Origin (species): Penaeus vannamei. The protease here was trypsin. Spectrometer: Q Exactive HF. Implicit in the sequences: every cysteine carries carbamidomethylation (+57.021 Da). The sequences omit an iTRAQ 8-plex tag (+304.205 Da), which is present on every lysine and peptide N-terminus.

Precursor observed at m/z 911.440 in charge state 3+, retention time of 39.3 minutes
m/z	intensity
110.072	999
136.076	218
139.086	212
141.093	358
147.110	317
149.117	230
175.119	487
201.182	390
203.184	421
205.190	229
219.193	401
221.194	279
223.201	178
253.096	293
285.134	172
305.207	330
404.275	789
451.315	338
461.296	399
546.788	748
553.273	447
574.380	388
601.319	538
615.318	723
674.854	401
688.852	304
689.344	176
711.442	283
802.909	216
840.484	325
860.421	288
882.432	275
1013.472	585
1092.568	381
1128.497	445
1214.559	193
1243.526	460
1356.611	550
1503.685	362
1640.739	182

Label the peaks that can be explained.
{"175.119": "y1 +R", "1013.472": "y8", "1128.497": "y9 +D", "1243.526": "y10 +D", "1356.611": "y11 +L", "1503.685": "y12 +F", "1640.739": "y13 +H", "404.275": "b1 +V", "461.296": "b2 +G", "574.380": "b3 +I", "711.442": "b4 +H", "840.484": "b5 +E", "1092.568": "b7 +HD", "546.788": "b7^2", "615.318": "b8^2 +H", "688.852": "b9^2 +F", "802.909": "b11^2 +LD", "860.421": "b12^2 +D", "285.134": "internal HF", "110.072": "imm(H)", "136.076": "imm(Y)"}

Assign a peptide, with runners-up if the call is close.
VGIHEHDHFLDDM(ox)SLEAYQR
Certainty: almost certain

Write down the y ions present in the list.
y1, y8, y9, y10, y11, y12 and y13.